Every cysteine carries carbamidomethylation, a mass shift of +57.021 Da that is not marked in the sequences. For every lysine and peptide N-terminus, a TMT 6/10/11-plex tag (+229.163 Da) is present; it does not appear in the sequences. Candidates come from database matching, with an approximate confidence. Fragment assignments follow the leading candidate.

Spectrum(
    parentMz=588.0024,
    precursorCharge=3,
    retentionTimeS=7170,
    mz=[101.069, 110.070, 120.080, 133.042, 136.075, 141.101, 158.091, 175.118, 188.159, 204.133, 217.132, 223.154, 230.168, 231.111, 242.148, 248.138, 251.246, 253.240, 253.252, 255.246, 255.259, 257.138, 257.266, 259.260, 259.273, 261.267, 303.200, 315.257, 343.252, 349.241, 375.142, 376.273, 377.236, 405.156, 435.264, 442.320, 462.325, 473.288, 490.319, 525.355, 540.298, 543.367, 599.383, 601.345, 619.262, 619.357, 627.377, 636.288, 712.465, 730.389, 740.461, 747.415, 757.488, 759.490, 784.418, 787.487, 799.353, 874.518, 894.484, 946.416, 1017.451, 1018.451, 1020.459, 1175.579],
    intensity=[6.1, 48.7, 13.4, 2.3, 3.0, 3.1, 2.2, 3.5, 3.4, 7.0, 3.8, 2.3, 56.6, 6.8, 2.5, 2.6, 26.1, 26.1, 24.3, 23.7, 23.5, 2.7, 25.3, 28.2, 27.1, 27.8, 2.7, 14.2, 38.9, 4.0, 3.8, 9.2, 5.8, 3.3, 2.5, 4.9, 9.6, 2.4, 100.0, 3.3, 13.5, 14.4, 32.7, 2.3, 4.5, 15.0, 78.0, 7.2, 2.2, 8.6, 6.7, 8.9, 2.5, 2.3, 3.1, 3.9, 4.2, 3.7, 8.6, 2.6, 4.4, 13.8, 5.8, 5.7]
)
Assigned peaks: 376.273 -> y1 +K, 619.357 -> y3 +EN, 747.415 -> y4 +Q, 894.484 -> y5 +F, 343.252 -> b1 +L, 490.319 -> b2 +F, 627.377 -> b3 +H, 740.461 -> b4 +I, 473.288 -> y2-NH3, 601.345 -> y3-H2O, 730.389 -> y4-NH3, 315.257 -> a1, 462.325 -> a2, 599.383 -> a3, 712.465 -> a4, 242.148 -> IQ internal, 101.069 -> imm. Q, 110.070 -> imm. H, 120.080 -> imm. F, 230.168 -> intact tag
Proposed peptides:
  LFHIQFQENK (0.99)
PTMs: only the fixed ones; Calculated mass: 1760.9979 Da; Bond coverage: 8 of 9; From protein: Oligopeptidase A (MGAL_10B077997, A0A8B6HDJ6); Residues whose order the peaks leave open: E8-N9

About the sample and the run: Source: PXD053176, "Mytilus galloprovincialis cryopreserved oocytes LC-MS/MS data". This sample is of Mytilus galloprovincialis origin. Digestion enzyme: trypsin. The mass spectrometer was LTQ Orbitrap Elite.